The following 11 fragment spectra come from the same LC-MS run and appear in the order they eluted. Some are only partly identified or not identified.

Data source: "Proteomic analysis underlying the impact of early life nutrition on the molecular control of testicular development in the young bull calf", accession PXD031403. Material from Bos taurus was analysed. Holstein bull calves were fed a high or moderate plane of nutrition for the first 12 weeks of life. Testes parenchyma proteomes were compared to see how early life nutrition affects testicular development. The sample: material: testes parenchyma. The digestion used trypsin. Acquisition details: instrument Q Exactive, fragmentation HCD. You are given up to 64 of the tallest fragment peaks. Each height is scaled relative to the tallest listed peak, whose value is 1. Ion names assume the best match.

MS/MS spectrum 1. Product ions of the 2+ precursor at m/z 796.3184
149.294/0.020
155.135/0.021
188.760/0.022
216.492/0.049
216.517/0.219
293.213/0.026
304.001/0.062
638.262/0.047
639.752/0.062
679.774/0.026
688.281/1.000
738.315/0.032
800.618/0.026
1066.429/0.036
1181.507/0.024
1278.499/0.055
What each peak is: y(5) at 638.262, y(11)++ at 639.752, y(12)-NH3++ at 679.774, y(12)++ at 688.281, y(9) at 1066.429, y(11) at 1278.499
Putative peptide: TDPPDGQQDSEC[Carbamidomethyl]SR (very likely, 90%)
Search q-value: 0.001; Stretches of unproven order: T1-D2, P4-D5, G6-D9, S10-R14

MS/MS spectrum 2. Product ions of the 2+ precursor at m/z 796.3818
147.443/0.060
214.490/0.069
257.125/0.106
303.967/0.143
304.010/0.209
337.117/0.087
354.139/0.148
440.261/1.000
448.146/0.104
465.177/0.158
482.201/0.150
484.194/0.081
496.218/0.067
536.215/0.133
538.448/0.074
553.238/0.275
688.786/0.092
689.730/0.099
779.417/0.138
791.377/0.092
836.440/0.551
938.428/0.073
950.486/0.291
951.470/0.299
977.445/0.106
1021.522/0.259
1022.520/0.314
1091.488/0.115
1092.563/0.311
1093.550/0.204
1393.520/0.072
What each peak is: int(QQ) at 257.125, b(3)-H2O at 354.139, y(4) at 440.261, b(4)-H2O at 482.201, b(5)-H2O at 553.238, y(7) at 779.417, y(8) at 836.440, y(9) at 950.486, y(10) at 1021.522, y(10) iso1 at 1022.520, y(11) at 1092.563
Putative peptide: ENQQAANGPNQPPAR (very likely, 90%)
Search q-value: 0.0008; Species: Bos taurus; Stretches of unproven order: E1-Q4, P9-Q11, P12-R15

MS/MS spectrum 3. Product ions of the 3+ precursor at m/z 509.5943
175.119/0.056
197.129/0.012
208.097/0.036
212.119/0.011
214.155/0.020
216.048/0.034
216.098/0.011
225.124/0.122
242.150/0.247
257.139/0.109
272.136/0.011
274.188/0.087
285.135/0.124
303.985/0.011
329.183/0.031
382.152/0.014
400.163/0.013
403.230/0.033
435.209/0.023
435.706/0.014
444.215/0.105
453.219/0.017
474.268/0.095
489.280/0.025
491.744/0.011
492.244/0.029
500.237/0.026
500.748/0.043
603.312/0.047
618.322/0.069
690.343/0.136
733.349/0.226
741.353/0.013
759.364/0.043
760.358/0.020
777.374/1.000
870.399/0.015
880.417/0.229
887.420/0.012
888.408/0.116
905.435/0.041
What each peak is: y(1) at 175.119, y(4) at 489.280, y(5) at 618.322
Putative peptide: NVIHGSDSVESARR (toss-up, 60%)

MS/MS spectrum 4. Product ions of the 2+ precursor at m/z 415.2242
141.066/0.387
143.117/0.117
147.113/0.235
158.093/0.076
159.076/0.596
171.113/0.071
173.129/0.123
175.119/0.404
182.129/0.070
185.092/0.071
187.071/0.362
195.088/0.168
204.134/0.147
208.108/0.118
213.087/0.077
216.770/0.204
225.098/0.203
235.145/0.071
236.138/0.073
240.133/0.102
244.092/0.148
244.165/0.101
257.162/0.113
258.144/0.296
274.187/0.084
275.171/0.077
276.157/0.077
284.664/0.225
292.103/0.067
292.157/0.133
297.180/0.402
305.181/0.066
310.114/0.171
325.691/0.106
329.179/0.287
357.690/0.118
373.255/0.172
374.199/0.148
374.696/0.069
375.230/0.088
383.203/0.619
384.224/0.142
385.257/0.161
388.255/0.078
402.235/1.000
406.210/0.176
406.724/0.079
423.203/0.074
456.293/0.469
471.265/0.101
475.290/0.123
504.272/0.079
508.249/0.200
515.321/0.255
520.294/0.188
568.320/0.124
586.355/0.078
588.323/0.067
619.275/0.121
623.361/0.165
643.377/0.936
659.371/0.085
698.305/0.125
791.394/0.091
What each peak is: y(1) at 147.113, a(2) at 159.076, b(2) at 187.071, y(2) at 204.134, b(3) at 244.092, y(3) at 305.181, y(4)-H2O at 384.224, y(4) at 402.235, y(5) at 515.321, y(6) at 586.355, y(7) at 643.377
Putative peptide: GEGALPTGK (near certain, 99%)
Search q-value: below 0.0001; Species: Bos taurus; Stretches of unproven order: G1-E2

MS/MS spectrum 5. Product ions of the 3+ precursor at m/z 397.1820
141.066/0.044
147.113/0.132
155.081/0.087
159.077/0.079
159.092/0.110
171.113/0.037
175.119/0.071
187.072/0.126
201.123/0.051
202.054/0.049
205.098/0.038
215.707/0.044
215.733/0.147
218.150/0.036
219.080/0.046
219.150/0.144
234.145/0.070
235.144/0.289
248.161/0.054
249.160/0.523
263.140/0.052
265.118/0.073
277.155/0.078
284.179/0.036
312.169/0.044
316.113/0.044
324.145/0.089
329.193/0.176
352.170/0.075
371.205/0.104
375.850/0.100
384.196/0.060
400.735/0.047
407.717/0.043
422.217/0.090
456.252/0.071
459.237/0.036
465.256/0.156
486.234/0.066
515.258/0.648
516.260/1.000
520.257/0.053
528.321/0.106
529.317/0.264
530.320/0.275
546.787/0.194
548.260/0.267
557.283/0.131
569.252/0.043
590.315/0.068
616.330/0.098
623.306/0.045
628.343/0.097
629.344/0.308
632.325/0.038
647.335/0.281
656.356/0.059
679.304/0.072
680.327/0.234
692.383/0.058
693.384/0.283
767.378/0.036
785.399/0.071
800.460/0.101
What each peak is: y(1) at 147.113, b(2)-CH4SO at 155.081, W immonium at 159.092, b(2) at 219.080, y(2) at 234.145, y(3) at 371.205, precursor-CH4SO+++ at 375.850, y(6)-H2O++ at 384.196, y(8)++ at 486.234, y(4) at 557.283, y(5) at 656.356, y(6)-H2O at 767.378, y(6) at 785.399
Putative peptide: AM[Oxidation]GEEVWHSK (very likely, 90%)
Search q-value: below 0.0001; Species: Bos taurus; Stretches of unproven order: A1-M2, G3-E4

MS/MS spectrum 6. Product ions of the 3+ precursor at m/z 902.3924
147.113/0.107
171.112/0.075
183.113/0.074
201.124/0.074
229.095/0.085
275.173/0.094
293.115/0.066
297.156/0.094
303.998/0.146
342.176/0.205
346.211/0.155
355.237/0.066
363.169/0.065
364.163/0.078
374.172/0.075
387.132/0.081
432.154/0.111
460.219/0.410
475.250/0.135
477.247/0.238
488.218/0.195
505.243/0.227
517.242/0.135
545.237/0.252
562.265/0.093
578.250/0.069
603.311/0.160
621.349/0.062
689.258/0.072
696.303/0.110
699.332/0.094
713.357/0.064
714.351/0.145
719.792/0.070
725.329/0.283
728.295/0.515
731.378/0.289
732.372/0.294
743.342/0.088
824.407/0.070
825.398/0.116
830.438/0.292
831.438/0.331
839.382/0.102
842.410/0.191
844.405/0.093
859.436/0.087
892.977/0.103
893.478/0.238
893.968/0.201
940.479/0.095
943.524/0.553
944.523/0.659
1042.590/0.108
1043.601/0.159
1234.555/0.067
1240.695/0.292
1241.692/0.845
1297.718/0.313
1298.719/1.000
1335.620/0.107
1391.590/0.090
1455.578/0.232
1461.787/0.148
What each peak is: y(1) at 147.113, a(2) at 201.124, y(7)++ at 363.169, b(3)-H2O at 374.172, b(5) at 578.250, y(13)-CH4SO++ at 696.303, y(13)-NH3++ at 719.792, y(7) at 725.329, y(13)++ at 728.295, y(8) at 839.382, y(13)-CH4SO at 1391.590, y(13) at 1455.578
Putative peptide: EVYEGEVTELTPC[Carbamidomethyl]ETENPM[Oxidation]GGYGK (toss-up, 60%)
Further peaks fit a co-eluting peptide: LGGNYGPTVLVQQEAQK [z=2] - b(2) at 171.112, y(2) at 275.173, b(4) at 342.176, y(3) at 346.211, y(4) at 475.250, b(5) at 505.243, b(6) at 562.265, y(5) at 603.311, y(7) at 830.438, b(9) at 859.436, y(8) at 943.524, y(9) at 1042.590, y(11) at 1240.695, y(12) at 1297.718

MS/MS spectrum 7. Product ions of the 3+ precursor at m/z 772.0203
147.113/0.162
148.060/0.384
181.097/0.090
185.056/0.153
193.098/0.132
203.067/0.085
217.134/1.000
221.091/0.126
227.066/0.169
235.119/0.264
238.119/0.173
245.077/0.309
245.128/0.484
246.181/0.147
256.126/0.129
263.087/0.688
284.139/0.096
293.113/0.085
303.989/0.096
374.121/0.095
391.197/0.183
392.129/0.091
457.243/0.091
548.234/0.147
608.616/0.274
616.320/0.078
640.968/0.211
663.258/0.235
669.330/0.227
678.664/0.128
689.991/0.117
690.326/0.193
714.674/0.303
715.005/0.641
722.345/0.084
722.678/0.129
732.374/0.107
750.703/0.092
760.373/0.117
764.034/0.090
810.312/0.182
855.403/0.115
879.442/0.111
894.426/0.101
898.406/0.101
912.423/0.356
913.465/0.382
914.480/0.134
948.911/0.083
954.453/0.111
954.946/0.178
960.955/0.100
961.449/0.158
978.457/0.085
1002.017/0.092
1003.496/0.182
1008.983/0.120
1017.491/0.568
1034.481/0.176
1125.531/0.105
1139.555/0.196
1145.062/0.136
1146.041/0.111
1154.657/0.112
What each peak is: y(1) at 147.113, y(2) at 246.181, y(17)+++ at 714.674, y(17)+++ iso1 at 715.005, y(6) at 732.374, y(12)++ at 760.373, y(7) at 879.442, y(15)++ at 954.453
Putative peptide: GDPHIC[Carbamidomethyl]DFLENHFLDEEVK (very likely, 90%)
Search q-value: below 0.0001; Stretches of unproven order: G1-D2, P3-H4, I5-D7, F8-H12, L14-E17

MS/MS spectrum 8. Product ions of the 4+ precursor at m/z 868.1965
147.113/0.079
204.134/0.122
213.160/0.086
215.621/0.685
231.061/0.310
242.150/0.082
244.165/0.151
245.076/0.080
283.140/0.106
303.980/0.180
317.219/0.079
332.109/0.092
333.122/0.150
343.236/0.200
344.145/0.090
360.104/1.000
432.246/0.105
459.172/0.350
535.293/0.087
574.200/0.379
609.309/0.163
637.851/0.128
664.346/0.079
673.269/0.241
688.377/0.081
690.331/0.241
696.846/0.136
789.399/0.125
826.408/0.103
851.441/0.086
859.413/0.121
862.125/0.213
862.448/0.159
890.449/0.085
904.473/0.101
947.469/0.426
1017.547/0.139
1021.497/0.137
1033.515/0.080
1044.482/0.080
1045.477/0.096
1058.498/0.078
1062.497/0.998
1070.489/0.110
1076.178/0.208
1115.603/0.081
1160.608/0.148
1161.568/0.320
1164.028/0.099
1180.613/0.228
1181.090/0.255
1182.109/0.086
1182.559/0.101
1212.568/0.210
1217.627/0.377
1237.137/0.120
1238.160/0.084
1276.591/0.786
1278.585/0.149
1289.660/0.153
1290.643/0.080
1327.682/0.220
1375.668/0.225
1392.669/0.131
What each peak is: y(1) at 147.113, b(2) at 213.160, y(2) at 244.165, y(11)++ at 609.309, b(10) at 1017.547, y(9) at 1021.497, y(23)-NH3++ at 1161.568, y(11) at 1217.627, y(13) at 1375.668
Putative peptide: VIQAQTAFSANPANPAILSEASAPVSQDGNLYPK (toss-up, 60%)

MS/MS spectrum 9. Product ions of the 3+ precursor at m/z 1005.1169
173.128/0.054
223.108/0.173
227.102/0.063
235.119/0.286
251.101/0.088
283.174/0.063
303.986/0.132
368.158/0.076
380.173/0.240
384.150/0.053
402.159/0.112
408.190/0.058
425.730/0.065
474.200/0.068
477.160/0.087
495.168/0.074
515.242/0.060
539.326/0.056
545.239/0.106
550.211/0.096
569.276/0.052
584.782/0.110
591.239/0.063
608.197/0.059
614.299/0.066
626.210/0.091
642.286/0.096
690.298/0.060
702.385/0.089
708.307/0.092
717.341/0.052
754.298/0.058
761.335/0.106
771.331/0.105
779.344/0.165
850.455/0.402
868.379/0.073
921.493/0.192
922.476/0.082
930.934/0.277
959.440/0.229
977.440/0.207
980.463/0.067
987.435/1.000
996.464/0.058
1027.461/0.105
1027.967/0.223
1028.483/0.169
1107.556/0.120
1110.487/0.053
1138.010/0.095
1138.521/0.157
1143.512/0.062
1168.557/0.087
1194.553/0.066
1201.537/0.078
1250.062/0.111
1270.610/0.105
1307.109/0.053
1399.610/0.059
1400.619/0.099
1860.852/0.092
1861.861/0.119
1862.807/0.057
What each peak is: a(2) at 223.108, b(2) at 251.101, y(7)++ at 425.730, b(4)-H2O at 477.160, b(4) at 495.168, y(4) at 569.276, int(PSDQY) at 591.239, b(5)-H2O at 608.197, b(5) at 626.210, y(11)++ at 717.341, int(PSDQYY) at 754.298, y(7) at 850.455, y(8) at 921.493, y(15)++ at 930.934, y(16)++ at 980.463, y(9) at 1107.556, y(19)++ at 1138.010, y(19)++ iso1 at 1138.521, y(20)++ at 1194.553, y(10) at 1270.610, y(15) at 1860.852, y(15) iso1 at 1861.861
Putative peptide: SYEDMIGEEVPSDQYYWAPLAQHER (near certain, 99%)
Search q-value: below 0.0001; Species: Bos taurus; Stretches of unproven order: S1-Y2, E3-D4, G7-E9, P11-Q14, P19-A21, Q22-R25

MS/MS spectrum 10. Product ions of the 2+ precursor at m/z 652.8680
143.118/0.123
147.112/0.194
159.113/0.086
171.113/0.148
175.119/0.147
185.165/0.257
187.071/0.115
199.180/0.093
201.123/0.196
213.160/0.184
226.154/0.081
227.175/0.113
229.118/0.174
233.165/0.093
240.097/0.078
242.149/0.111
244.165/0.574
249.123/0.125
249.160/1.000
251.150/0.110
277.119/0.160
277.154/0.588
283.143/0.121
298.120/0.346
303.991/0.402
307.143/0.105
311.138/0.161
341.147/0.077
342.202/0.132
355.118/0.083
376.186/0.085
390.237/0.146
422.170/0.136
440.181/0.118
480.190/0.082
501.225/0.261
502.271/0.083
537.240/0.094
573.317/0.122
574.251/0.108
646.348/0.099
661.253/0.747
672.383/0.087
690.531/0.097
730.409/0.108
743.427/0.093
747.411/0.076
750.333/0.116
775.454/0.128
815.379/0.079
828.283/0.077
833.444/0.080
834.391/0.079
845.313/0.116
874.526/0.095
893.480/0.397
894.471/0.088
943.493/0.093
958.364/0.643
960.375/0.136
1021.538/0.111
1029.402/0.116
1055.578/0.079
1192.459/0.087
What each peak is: a(2) at 143.118, y(1) at 147.112, b(2) at 171.113, y(2)-H2O at 226.154, y(2) at 244.165, y(8)-H2O++ at 502.271, y(6) at 730.409, y(7) at 893.480, y(8) at 1021.538
Putative peptide: LGLQYMELIPK (near certain, 99%)
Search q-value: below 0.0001; Species: Bos taurus; Stretches of unproven order: L1-G2, M6-I9

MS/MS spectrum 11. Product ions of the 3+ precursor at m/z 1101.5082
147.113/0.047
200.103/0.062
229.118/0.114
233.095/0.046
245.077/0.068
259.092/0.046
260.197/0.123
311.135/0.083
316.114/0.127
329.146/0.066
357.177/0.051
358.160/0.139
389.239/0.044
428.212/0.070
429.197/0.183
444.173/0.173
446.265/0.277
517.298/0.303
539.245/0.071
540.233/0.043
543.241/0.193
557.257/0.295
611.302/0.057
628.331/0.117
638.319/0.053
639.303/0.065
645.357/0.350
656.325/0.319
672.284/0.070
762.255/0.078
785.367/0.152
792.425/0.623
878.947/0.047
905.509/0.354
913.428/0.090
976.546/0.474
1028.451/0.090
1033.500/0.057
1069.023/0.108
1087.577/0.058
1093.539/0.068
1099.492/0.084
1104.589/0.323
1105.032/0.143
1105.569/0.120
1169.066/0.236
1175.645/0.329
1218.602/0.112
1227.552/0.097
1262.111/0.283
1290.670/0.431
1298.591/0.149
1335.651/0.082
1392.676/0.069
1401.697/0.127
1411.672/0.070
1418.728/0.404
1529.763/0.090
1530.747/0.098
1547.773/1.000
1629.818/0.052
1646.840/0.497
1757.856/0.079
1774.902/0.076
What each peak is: y(1) at 147.113, a(2) at 233.095, y(17)++ at 1033.500, y(18)++ at 1069.023, y(20)++ at 1169.066, y(21)++ at 1218.602, y(22)++ at 1262.111, y(23)++ at 1335.651, y(24)++ at 1392.676
Putative peptide: EMEENFSVEAANYQDTIGRLQDEIQNMK (very likely, 90%)
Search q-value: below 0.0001; Species: Bos taurus; Stretches of unproven order: E1-E4, E9-A10, N12-M27
Further peaks fit a co-eluting peptide: IDEAQVEQDAQALFQAGELK [z=2] - b(2) at 229.118, y(2) at 260.197, b(3) at 358.160, y(3) at 389.239, b(4) at 429.197, y(4) at 446.265, y(5) at 517.298, b(5) at 557.257, y(6) at 645.357, b(6) at 656.325, b(7) at 785.367, y(7) at 792.425, y(8) at 905.509, b(8) at 913.428, y(9) at 976.546, b(9) at 1028.451, b(10) at 1099.492, y(11) at 1175.645, b(11) at 1227.552, y(12) at 1290.670, b(12) at 1298.591, b(13) at 1411.672, y(13) at 1418.728, y(14) at 1547.773, y(15) at 1646.840, y(16) at 1774.902